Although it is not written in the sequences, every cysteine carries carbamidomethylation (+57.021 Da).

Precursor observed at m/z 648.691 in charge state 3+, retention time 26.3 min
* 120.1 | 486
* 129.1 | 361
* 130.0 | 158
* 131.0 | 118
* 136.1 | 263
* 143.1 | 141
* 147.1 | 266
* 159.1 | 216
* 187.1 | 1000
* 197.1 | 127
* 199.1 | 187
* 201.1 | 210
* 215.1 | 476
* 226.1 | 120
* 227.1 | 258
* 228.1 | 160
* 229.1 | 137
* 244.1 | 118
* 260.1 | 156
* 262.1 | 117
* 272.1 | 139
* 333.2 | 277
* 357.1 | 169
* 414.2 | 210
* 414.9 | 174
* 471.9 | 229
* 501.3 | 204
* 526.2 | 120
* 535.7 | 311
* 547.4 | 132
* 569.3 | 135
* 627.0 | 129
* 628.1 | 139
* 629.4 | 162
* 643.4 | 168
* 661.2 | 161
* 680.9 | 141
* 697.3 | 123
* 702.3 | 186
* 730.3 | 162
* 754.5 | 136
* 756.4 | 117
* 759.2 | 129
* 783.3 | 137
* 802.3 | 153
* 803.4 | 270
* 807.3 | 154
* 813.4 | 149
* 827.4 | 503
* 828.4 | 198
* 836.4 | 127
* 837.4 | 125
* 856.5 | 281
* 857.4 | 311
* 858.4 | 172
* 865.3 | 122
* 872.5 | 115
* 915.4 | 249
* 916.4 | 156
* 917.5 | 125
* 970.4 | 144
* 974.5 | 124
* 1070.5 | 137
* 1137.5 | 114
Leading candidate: TLQVVHEYFPTQLQLK
ID confidence: confident
Other candidates: none in contention
Chemical formula: C91H142N22O25
Monoisotopic mass: 1943.0516 Da
Backbone bonds with an ion: 10 of 15
Precursor neutral mass: 1943.051 Da
Peak annotations: immonium F (120.1), y1-H2O (129.1), immonium Y (136.1), y1 (147.1), a2 (187.1), b2-H2O (197.1), b2 (215.1), y2 (260.1), y7++ or a4 (414.2), y4 (501.3), y9++ (569.3), y5 (629.4), b6-NH3 (661.2), y11++ (702.3), y6 (730.3), b7 (807.3), y7 (827.4), y7 M+1 (828.4), y14++ (865.3), b8 (970.4), y8 (974.5), y9 (1137.5)

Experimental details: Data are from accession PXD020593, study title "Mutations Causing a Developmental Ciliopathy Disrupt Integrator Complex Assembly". Species in the dataset: Drosophila melanogaster and Homo sapiens. Conditions of this sample: strain: S2. The peptides come from proteins digested with trypsin. Tandem mass spectra were obtained on Orbitrap Fusion. MS2 resolution: low (0.5 m/z tolerance).